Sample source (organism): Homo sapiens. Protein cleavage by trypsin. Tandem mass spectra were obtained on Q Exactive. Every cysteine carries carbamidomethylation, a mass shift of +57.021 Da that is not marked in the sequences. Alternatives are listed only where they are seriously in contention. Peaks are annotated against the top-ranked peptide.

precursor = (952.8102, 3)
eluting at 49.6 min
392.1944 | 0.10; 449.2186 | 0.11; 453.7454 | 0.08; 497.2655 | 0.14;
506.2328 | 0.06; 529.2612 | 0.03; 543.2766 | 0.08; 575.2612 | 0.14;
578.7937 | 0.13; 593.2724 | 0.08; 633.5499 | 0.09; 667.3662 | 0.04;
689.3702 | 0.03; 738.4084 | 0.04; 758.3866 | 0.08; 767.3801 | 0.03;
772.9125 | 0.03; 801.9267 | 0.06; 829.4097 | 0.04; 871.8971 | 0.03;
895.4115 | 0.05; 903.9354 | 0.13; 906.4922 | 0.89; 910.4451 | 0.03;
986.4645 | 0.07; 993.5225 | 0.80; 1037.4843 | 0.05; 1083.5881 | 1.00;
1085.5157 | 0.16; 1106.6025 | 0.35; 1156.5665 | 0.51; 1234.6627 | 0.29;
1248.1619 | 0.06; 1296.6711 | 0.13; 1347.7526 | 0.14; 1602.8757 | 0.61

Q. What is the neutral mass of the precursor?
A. In daltons, 2855.409, from (m/z − 1.00728) × 3.

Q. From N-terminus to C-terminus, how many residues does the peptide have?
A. Peptide length = 32 residues.

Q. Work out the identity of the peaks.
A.
  392.1944 b5-H3PO4
  449.2186 b6-H3PO4
  453.7454 y10++
  497.2655 y11++
  506.2328 b7-H3PO4
  593.2724 b8-H3PO4
  667.3662 y7
  738.4084 y8
  801.9267 y17++
  906.4922 y10
  986.4645 b13-H3PO4
  993.5225 y11
  1083.5881 y24++
  1106.6025 y12
  1156.5665 b15-H3PO4
  1234.6627 y13
  1248.1619 y29++
  1296.6711 y30++
  1347.7526 y14
  1602.8757 y17

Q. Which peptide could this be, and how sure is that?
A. S[+79.9663]PPGAGGSPPGAAVAPSALQLSPAAAAAAAHR, good, 95%

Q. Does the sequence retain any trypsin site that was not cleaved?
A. None present.